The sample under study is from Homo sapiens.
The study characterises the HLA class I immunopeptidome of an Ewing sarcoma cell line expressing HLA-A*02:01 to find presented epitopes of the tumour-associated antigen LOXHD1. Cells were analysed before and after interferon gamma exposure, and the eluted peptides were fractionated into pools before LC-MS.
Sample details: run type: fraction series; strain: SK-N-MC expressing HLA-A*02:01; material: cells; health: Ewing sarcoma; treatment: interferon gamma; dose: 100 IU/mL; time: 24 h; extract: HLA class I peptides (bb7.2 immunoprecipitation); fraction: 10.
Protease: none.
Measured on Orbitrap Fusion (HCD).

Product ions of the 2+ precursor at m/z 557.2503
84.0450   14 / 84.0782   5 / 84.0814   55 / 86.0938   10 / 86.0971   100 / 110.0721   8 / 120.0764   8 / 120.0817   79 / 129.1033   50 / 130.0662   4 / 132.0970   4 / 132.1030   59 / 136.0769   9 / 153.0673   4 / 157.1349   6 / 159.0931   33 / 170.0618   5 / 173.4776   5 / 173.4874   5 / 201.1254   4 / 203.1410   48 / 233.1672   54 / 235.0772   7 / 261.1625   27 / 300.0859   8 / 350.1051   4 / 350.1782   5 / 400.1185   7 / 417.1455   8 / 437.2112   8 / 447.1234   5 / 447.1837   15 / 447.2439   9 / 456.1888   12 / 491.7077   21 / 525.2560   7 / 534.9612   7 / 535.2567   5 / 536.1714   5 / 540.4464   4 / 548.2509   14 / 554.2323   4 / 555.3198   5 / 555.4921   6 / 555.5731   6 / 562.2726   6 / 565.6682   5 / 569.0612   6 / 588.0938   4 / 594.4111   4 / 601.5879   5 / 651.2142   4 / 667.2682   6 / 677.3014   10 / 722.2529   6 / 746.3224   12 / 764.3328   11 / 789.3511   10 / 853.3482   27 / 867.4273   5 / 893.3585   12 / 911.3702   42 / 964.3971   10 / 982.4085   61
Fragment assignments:
- 132.1030: y1+
- 203.1410: y2+
- 350.1782: y3+
- 437.2112: y4+
- 667.2682: y6+
- 853.3482: y7+
- 261.1625: b2+
- 447.2439: b3+
- 562.2726: b4+
- 677.3014: b5+
- 764.3328: b6+
- 911.3702: b7+
- 982.4085: b8+
- 789.3511: y7-CH4SO+
- 746.3224: b6-H2O+
- 893.3585: b7-H2O+
- 964.3971: b8-H2O+
- 233.1672: a2+
- 525.2560: precursor-CH4SO++
- 548.2509: precursor-H2O++
- 235.0772: int(SM[+15.9949])
- 350.1051: int(DSM[+15.9949])
- 417.1455: int(WDD)
- 86.0971: imm. L/I
- 120.0817: imm. F
- 159.0931: imm. W
Likeliest peptide: FLWDDSM[+15.9949]AL - 0.99
Mods: oxidation on M7; Monoisotopic mass: 1112.4848 Da; Precursor mass error: +1.1 ppm; Matched intensity: 66%; Neutral mass: 1112.486 Da; Stretches of unproven order: F1-L2